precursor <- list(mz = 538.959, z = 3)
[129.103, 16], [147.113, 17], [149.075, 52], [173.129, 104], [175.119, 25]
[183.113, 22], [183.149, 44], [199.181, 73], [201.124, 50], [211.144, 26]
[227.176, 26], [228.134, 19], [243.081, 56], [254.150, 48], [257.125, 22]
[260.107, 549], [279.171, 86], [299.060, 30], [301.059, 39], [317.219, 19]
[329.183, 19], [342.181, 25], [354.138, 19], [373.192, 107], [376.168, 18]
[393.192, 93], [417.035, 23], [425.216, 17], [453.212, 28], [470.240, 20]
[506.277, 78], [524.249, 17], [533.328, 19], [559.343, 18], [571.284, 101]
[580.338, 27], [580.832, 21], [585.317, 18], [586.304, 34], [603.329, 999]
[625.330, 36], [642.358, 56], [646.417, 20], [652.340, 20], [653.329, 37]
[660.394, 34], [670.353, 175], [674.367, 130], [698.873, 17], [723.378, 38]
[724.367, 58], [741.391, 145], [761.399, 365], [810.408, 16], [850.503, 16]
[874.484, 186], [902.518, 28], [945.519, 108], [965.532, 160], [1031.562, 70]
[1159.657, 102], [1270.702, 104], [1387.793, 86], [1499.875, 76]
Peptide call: SLQQNVALSAPIMSR [confident]
Modified residues: none | Share of listed intensity explained: 59% | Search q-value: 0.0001 | Measured neutral mass: 1613.855 Da | Order not shown by the fragments: S1-L2, Q4-N5, M13-S14
Fragment annotation:
* 175.119 = y1
* 393.192 = y3
* 506.277 = y4
* 603.329 = y5
* 674.367 = y6
* 761.399 = y7
* 874.484 = y8
* 945.519 = y9
* 201.124 = b2
* 329.183 = b3
* 571.284 = b5
* 670.353 = b6
* 741.391 = b7
* 376.168 = y3-NH3
* 585.317 = y5-H2O
* 586.304 = y5-NH3
* 698.873 = y13-H2O^2
* 183.113 = b2-H2O
* 652.340 = b6-H2O
* 653.329 = b6-NH3
* 723.378 = b7-H2O
* 724.367 = b7-NH3
* 173.129 = a2
* 642.358 = a6
* 183.149 = internal PI-CO
* 211.144 = internal PI
* 257.125 = internal QQ
* 342.181 = internal QNV
* 470.240 = internal QQNV

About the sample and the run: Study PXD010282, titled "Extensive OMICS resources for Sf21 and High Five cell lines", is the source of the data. The study's record names Spodoptera frugiperda and Trichoplusia ni. Sample details: strain: High Five; material: cells; extract: tryptic peptides, high pH reversed-phase prefractionated; method: MaxQuant Andromeda peak list, HCD FTMS. The proteins had been digested by trypsin. Note that fragments of known charge are reported as if singly charged.